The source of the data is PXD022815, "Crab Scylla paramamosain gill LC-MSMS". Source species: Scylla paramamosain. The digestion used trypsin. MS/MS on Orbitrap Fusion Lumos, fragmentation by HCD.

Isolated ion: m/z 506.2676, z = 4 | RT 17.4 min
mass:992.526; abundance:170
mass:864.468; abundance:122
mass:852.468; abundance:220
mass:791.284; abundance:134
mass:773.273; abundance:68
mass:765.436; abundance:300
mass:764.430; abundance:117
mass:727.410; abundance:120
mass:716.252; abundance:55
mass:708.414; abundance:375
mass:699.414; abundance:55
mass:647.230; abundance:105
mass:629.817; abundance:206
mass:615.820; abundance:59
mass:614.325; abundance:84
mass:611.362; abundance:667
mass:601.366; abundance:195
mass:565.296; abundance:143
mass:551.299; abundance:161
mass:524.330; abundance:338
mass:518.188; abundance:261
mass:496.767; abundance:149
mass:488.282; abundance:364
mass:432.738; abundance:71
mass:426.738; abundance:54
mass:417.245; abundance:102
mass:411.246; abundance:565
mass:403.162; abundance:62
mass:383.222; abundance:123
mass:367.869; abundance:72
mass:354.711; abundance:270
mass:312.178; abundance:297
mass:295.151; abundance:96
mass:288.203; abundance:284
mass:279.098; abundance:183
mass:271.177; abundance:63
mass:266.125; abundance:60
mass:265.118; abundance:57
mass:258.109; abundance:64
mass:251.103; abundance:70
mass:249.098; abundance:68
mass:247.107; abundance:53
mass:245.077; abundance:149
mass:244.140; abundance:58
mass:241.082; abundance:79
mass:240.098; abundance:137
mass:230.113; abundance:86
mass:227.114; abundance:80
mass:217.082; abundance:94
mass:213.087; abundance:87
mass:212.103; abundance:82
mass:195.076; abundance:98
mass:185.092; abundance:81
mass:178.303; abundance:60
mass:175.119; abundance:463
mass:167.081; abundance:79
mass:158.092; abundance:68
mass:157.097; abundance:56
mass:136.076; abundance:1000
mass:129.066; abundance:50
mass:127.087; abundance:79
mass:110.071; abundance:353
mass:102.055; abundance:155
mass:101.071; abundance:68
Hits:
1. SRPVSSLHQHEYLAELR: 99%
Modifications: none
Molecular formula: C88H140N28O27
Calculated monoisotopic mass: 2021.0443 Da
Mass error: -1.5 ppm
Matched intensity: 43%
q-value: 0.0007
Protein match: Protein unzipped (O3P69_002590, A0AAW0UL84)
Location: 306-322
Taxon: Scylla paramamosain
Neutral mass: 2021.041 Da
Residues the ladder does not order: S1-R2, P3-S6
Peak labels:
mass:992.526; abundance:170; label:b9
mass:864.468; abundance:122; label:b8
mass:852.468; abundance:220; label:none
mass:791.284; abundance:134; label:none
mass:773.273; abundance:68; label:none
mass:765.436; abundance:300; label:none
mass:764.430; abundance:117; label:y6
mass:727.410; abundance:120; label:b7
mass:716.252; abundance:55; label:none
mass:708.414; abundance:375; label:none
mass:699.414; abundance:55; label:a7
mass:647.230; abundance:105; label:none
mass:629.817; abundance:206; label:b11(2+)
mass:615.820; abundance:59; label:none
mass:614.325; abundance:84; label:b6
mass:611.362; abundance:667; label:none
mass:601.366; abundance:195; label:y5
mass:565.296; abundance:143; label:b10(2+)
mass:551.299; abundance:161; label:none
mass:524.330; abundance:338; label:none
mass:518.188; abundance:261; label:none
mass:496.767; abundance:149; label:b9(2+)
mass:488.282; abundance:364; label:y4
mass:432.738; abundance:71; label:b8(2+)
mass:426.738; abundance:54; label:none
mass:417.245; abundance:102; label:y3
mass:411.246; abundance:565; label:none
mass:403.162; abundance:62; label:none
mass:383.222; abundance:123; label:none
mass:367.869; abundance:72; label:none
mass:354.711; abundance:270; label:none
mass:312.178; abundance:297; label:none
mass:295.151; abundance:96; label:none
mass:288.203; abundance:284; label:y2
mass:279.098; abundance:183; label:none
mass:271.177; abundance:63; label:y2-NH3
mass:266.125; abundance:60; label:none
mass:265.118; abundance:57; label:none
mass:258.109; abundance:64; label:none
mass:251.103; abundance:70; label:none
mass:249.098; abundance:68; label:none
mass:247.107; abundance:53; label:none
mass:245.077; abundance:149; label:none
mass:244.140; abundance:58; label:b2
mass:241.082; abundance:79; label:none
mass:240.098; abundance:137; label:none
mass:230.113; abundance:86; label:none
mass:227.114; abundance:80; label:b2-NH3
mass:217.082; abundance:94; label:none
mass:213.087; abundance:87; label:none
mass:212.103; abundance:82; label:none
mass:195.076; abundance:98; label:none
mass:185.092; abundance:81; label:none
mass:178.303; abundance:60; label:none
mass:175.119; abundance:463; label:y1
mass:167.081; abundance:79; label:none
mass:158.092; abundance:68; label:y1-NH3
mass:157.097; abundance:56; label:none
mass:136.076; abundance:1000; label:immonium Y
mass:129.066; abundance:50; label:none
mass:127.087; abundance:79; label:none
mass:110.071; abundance:353; label:immonium H
mass:102.055; abundance:155; label:immonium E
mass:101.071; abundance:68; label:immonium Q
Probable second peptide in the scan: QEYDESGPSIVHR (3+, m/z 506.24): 258.109 b2, 312.178 y2, 411.246 y3, 524.330 y4, 611.362 y5, 708.414 y6, 765.436 y7, 852.468 y8